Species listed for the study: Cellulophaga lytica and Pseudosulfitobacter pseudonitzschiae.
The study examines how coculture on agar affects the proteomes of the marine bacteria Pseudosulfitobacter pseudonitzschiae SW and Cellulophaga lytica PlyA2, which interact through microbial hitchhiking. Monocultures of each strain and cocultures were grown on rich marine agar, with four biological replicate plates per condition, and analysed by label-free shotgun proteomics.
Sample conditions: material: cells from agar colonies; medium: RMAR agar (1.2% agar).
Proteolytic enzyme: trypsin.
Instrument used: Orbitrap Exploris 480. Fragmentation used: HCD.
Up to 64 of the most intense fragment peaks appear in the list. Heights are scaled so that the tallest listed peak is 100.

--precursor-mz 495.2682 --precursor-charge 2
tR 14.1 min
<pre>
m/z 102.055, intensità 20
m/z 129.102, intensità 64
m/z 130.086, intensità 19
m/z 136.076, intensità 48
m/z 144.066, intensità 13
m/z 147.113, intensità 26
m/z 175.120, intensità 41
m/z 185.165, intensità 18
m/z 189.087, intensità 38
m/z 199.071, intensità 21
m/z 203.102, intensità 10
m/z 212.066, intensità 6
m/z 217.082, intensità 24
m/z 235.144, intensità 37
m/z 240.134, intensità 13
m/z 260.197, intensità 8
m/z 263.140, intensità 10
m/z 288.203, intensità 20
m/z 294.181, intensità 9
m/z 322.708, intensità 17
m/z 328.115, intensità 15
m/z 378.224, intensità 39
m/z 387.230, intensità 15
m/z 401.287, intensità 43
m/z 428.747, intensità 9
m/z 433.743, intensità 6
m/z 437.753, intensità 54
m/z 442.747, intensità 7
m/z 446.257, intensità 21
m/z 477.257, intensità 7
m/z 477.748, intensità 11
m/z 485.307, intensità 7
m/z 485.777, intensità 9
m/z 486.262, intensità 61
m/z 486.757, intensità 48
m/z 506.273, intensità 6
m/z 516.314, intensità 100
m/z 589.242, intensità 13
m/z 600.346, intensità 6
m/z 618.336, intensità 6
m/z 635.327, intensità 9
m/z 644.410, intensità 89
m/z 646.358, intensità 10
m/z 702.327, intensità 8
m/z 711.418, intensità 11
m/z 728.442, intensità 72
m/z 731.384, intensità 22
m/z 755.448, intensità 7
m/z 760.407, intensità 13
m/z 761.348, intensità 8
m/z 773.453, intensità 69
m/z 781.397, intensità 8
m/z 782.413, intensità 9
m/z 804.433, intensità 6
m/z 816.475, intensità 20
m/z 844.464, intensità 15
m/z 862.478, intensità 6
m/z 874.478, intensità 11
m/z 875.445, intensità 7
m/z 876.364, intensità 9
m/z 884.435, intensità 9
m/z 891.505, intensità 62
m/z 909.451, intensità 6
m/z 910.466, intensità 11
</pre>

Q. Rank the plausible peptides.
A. DTEKDILR
Chance of being right: 0.99

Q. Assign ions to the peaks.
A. imm E 102.055, y1 175.120, a2 189.087, b2-H2O 199.071, b2 217.082, y2 288.203, y5++ 322.708, b3-H2O 328.115, y6-H2O++ 378.224, y6++ 387.230, y3 401.287, y7-H2O++ 428.747, y7++ 437.753, parent-H2O++ 486.262, parent-NH3++ 486.757, y4 516.314, b5 589.242, y5 644.410, b6 702.327, y6-H2O 755.448, y6 773.453

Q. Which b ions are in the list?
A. b2, b5 and b6.

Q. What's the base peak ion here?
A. The ion at m/z 516.314 is y4, corresponding to the last 4 residues (DILR), charge 1+.

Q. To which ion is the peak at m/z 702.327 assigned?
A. m/z 702.327 is b6: the first 6 residues (DTEKDI), charge 1+.

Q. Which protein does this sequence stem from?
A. Butyryl-CoA dehydrogenase (Celly_2543, F0RIL6, Cellulophaga lytica), residues 3 to 10.